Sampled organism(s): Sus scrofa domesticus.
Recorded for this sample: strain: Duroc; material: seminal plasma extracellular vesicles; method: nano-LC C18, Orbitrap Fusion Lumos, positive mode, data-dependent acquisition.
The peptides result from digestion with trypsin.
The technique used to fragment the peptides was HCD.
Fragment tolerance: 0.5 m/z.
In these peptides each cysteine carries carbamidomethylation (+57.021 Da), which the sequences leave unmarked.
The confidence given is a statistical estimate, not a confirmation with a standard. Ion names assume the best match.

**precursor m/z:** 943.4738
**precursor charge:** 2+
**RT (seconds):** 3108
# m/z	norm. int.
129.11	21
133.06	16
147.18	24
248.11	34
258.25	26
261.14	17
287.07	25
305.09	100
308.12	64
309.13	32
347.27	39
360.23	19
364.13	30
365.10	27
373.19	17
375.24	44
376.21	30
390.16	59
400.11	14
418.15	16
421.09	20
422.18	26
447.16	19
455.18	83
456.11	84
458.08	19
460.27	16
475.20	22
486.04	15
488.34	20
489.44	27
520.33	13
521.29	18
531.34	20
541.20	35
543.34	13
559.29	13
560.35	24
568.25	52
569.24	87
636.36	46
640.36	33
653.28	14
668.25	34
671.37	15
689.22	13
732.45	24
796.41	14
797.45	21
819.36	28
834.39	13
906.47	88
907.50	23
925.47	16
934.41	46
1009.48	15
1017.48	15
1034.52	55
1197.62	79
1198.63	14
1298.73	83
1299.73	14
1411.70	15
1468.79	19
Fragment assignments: 305.09 b3, 906.47 y9, 1298.73 y12, 1197.62 y11, 390.16 a4, 1034.52 y10, 934.41 prec-H2O(2+), 347.27 y3, 248.11 b2, 819.36 y8, 287.07 b3-H2O, 560.35 a6, 147.18 y1, 732.45 y7, 907.50 y9 M+1, 475.20 b5, 129.11 y1-H2O, 531.34 y5, 1468.79 y14, 447.16 a5, 418.15 b4, 133.06 a1, 460.27 y4, 671.37 b7-H2O, 1017.48 y10-NH3, 1411.70 y13, 1198.63 y11 M+1, 400.11 b4-H2O, 1299.73 y12 M+1, 834.39 b8-H2O, 689.22 b7
Interpretation: CSGIGLTYQSSSNALSIK
Conf.: 99%
Calculated monoisotopic mass: 1884.9251 Da
Error: +4.2 ppm
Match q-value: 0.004
Neutral mass: 1884.933 Da
Termini: one end was not made by the enzyme